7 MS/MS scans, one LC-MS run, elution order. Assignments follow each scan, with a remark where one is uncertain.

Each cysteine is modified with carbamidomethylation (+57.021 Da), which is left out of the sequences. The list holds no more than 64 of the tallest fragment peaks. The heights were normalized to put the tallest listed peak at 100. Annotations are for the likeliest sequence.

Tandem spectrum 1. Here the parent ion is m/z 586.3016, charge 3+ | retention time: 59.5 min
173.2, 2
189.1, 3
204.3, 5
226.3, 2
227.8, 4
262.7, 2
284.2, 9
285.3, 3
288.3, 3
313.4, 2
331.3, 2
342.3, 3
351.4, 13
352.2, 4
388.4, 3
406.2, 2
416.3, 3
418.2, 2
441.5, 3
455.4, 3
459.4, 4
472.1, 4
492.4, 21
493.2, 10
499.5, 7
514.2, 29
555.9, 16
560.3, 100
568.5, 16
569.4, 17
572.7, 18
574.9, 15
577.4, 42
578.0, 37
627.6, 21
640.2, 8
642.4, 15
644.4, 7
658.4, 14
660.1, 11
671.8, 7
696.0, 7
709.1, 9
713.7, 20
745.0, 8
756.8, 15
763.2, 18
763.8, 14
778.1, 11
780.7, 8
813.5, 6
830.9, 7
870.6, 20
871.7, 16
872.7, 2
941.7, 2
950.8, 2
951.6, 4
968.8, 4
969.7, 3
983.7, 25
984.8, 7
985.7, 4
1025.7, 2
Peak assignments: no ion series assigned
Candidate peptides: unassigned

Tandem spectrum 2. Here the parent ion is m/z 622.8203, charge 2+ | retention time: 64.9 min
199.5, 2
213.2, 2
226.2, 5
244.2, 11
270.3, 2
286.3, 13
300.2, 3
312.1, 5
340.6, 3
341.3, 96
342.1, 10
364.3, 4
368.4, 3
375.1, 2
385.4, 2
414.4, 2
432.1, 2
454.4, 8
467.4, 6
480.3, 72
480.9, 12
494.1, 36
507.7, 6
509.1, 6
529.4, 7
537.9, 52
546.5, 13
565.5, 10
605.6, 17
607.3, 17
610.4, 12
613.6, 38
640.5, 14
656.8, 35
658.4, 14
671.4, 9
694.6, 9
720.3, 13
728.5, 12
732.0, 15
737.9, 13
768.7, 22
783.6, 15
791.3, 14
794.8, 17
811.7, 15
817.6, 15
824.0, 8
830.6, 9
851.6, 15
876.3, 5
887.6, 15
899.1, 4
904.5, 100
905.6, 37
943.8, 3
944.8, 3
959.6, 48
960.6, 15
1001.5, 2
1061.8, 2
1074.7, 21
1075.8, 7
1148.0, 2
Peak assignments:
ion	m/z
y2+ +PK	244.2
y3+ +P	341.3
y4+ +L	454.4
y7++ +YNM	432.1
y8+ +P	959.6
y8++	480.3
y9+ +D	1074.7
y9++	537.9
b3+ +GLD	286.3
b5+ +PY	546.5
b7+ +NM	791.3
b8+ +L	904.5
b9+ +P	1001.5
y2-H2O+	226.2
b8-NH3+	887.6
precursor-H2O++	613.6
b8+ iso1	905.6
y8+ iso1	960.6
y9+ iso1	1075.8
Candidate peptides:
#1 GLDPYNMLPPK (highly likely, 90%)

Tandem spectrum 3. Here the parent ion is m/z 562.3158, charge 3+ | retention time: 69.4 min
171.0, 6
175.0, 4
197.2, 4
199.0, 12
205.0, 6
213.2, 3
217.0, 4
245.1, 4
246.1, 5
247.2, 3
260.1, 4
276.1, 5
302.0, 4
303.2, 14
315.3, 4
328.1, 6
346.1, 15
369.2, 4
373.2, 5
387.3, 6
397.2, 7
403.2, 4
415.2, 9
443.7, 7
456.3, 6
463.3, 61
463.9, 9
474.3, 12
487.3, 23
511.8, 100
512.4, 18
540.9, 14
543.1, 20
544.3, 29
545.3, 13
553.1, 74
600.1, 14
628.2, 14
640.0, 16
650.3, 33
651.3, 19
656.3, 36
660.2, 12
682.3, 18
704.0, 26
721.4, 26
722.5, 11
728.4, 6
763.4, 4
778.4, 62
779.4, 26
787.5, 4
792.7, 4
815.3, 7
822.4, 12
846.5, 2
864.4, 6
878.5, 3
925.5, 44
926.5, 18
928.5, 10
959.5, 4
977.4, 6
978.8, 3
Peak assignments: no ion series assigned
Candidate peptides: no confident match

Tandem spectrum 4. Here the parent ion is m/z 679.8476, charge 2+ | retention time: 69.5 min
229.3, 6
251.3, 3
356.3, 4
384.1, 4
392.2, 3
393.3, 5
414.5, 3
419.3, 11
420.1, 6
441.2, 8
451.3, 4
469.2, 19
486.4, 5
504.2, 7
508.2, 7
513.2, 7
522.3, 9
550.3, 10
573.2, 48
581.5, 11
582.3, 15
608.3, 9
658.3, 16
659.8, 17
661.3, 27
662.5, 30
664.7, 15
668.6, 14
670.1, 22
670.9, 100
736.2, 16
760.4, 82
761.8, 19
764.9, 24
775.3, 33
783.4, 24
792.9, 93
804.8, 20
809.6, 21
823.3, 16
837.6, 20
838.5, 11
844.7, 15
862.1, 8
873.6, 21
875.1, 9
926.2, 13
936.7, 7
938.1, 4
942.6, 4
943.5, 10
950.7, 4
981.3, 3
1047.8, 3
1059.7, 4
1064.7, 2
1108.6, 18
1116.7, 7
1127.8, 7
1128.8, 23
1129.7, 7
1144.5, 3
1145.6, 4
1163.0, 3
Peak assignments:
ion	m/z
y3+ +MNK	392.2
y5+ +SA	550.3
y7+ +PI	760.4
y8+ +L	873.6
y9+ +W	1059.7
y10+ +G	1116.7
b4+	486.4
b7+ +LPI	809.6
b4-NH3+	469.2
b5-H2O+	581.5
b5-NH3+	582.3
b9-NH3+	950.7
precursor-H2O++	670.9
Candidate peptides:
#1 QNGWLPISAMNK (highly likely, 85%)

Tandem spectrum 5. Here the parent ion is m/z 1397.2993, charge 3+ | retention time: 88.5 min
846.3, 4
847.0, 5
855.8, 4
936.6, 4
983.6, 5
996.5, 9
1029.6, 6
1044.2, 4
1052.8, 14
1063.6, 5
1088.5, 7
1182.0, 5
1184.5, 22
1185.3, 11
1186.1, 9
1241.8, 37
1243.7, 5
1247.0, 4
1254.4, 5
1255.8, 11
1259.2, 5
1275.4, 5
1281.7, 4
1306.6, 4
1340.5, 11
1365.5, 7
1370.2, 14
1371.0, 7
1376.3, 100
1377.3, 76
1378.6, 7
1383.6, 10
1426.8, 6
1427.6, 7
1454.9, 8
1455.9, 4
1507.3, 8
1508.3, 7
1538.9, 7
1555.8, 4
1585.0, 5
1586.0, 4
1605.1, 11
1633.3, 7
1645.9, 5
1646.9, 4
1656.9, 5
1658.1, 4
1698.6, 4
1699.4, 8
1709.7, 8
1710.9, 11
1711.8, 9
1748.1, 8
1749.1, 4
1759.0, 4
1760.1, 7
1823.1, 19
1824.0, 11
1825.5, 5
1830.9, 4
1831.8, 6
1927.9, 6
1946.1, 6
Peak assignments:
ion	m/z
y8+	983.6
y12+	1454.9
y21++	1184.5
b9+	1063.6
b12+ +DTM[Oxidation]	1426.8
b15+ +PAD	1709.7
b16+ +L	1823.1
b19++ +PAI	1052.8
y12+ iso1	1455.9
b15+ iso1	1710.9
b16+ iso1	1824.0
Candidate peptides:
#1 AHCLSEVEHDTM[Oxidation]PADLPAIAADFVEDQEVCKNYAEAK (highly likely, 90%)

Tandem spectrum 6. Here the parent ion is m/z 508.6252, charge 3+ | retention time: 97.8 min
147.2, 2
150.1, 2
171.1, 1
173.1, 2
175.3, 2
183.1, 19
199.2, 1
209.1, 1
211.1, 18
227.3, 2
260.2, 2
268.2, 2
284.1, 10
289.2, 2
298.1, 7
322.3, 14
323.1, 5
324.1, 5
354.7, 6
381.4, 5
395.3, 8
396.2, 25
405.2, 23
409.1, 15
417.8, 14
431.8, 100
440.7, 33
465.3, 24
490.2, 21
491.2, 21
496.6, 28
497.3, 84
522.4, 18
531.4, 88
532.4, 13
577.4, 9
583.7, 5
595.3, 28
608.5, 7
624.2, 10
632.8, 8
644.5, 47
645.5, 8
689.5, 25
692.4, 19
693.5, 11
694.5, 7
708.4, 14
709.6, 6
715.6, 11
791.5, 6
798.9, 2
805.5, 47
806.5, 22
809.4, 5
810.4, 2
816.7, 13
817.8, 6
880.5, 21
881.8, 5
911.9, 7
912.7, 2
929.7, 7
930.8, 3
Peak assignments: no ion series assigned
Candidate peptides: unknown

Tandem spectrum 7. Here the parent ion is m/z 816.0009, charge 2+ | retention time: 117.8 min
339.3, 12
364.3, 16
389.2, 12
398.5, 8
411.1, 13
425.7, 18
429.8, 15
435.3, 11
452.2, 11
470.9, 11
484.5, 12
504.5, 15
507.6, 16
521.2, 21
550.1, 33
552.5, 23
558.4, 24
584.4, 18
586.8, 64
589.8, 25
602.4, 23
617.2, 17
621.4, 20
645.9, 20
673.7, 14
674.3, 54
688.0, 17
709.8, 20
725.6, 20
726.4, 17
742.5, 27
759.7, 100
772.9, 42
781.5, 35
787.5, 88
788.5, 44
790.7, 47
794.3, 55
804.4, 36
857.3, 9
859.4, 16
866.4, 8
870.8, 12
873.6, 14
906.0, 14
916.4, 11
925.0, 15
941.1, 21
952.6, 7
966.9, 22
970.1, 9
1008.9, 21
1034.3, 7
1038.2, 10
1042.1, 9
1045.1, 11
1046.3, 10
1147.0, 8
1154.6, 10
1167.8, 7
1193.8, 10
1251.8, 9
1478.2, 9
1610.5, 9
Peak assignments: no ion series assigned
Candidate peptides: no peptide assigned

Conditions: Digested with trypsin. The fragment scans are low resolution (about ±0.5 m/z).